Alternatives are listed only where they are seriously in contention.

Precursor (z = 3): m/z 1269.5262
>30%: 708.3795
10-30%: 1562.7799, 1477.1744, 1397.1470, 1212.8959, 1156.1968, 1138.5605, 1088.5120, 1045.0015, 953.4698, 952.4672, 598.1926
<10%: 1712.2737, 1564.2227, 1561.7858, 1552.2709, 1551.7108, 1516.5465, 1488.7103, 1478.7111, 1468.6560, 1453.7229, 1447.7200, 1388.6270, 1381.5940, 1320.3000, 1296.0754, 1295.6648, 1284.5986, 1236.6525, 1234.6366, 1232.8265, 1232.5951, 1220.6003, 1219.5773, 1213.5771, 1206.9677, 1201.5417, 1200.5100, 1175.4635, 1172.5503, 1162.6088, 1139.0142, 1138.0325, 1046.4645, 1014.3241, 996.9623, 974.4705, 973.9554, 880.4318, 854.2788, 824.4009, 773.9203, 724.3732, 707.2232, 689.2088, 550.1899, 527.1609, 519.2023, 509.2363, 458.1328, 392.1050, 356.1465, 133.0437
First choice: EGEC(cam)C(cam)AFC(cam)PEEYVSPNSEDVGVEGPKGDPGPQGPR [fairly high, 90%]
Error: -9.5 ppm
Intensity explained: 49%
Cleavages seen: 11 of 34
Species: Mus musculus
Observed mass: 3805.557 Da
Order not fixed by the main ion series: E1-A6, P9-E11, P15-V20, G21-E23, G24-K26, G27-D28, P29-R35
What each peak is:
- y7, 708.3795
- y22²⁺, 1088.5120
- y27²⁺, 1397.1470
- y21²⁺, 1045.0015
- y28²⁺, 1477.1744
- y12, 1162.6088
- b7, 854.2788
- b6, 707.2232
- y28-NH3²⁺, 1468.6560
- b4-H2O, 458.1328
- internal-C(cam)C(cam)A, 392.1050
- y24²⁺, 1219.5773
- b6-H2O, 689.2088
- y9, 880.4318
- b8, 1014.3241
- y15, 1447.7200
- y27-NH3²⁺, 1388.6270
- internal-PEE, 356.1465
- y23²⁺, 1138.0325
- imm C(cam), 133.0437
- y15²⁺, 724.3732

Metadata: Species: Mus musculus. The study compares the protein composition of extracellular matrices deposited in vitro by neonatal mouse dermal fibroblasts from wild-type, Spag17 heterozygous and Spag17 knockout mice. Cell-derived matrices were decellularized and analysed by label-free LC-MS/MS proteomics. Fibroblast-derived ECM decellularized (Triton X-100, ammonium hydroxide), solubilized in 8 M urea/DTT, deglycosylated, Lys-C/trypsin digested; nanoLC C18 120-min gradient, Orbitrap Velos Pro, data-dependent top-10 HCD. Sample conditions: material: extracellular matrix deposited by neonatal dermal fibroblasts; genotype: Spag17 heterozygous; extract: decellularized matrix, urea solubilized, deglycosylated, Lys-C/trypsin digest. The peptides result from digestion with trypsin. Recorded on LTQ Orbitrap Velos.